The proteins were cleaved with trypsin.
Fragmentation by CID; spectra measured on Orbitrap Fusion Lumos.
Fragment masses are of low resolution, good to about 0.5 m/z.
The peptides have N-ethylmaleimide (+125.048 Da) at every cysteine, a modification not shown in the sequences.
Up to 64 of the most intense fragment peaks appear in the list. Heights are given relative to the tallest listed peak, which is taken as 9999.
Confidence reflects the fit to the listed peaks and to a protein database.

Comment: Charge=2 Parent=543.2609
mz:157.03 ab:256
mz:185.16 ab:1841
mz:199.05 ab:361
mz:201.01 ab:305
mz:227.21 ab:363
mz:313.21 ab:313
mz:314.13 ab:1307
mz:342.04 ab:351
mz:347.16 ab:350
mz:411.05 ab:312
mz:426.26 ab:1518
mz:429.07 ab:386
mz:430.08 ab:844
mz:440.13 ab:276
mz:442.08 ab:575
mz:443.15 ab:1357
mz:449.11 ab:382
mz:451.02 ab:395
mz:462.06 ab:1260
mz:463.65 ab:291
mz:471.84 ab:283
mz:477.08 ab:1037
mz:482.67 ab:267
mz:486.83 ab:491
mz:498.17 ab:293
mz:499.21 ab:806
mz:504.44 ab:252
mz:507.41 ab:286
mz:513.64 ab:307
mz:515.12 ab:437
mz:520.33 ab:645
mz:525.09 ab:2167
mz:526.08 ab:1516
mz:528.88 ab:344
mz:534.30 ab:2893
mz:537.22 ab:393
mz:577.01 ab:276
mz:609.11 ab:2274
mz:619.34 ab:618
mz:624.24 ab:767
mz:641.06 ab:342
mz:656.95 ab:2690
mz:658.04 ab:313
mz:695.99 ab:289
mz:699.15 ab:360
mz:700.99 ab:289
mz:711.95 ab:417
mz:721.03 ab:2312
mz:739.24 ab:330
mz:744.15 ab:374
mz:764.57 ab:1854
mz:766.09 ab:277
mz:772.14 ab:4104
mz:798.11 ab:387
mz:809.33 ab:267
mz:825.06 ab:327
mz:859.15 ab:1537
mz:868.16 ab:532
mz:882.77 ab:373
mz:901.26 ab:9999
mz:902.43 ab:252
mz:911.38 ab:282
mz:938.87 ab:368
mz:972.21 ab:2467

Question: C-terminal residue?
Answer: That is lysine (K).

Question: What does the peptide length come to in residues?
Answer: Number of residues: 9.

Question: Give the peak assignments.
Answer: 157.03 is a2; 185.16 is b2; 201.01 is y2-NH3; 314.13 is b3; 347.16 is y3; 462.06 is y4; 477.08 is b4; 534.30 is prec-H2O 2+; 609.11 is y5; 624.24 is b5; 721.03 is b6-H2O; 739.24 is b6; 772.14 is y6; 868.16 is b7; 901.26 is y7; 902.43 is y7 M+1; 972.21 is y8

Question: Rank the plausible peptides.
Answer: IAEYFDEAK
Conf.: very high, 99%

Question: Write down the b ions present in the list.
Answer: b2, b3, b4, b5, b6 and b7.

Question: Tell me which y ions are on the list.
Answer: y3, y4, y5, y6, y7 and y8.

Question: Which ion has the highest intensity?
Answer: m/z 901.26: y7, the last 7 residues (EYFDEAK), charge 1+.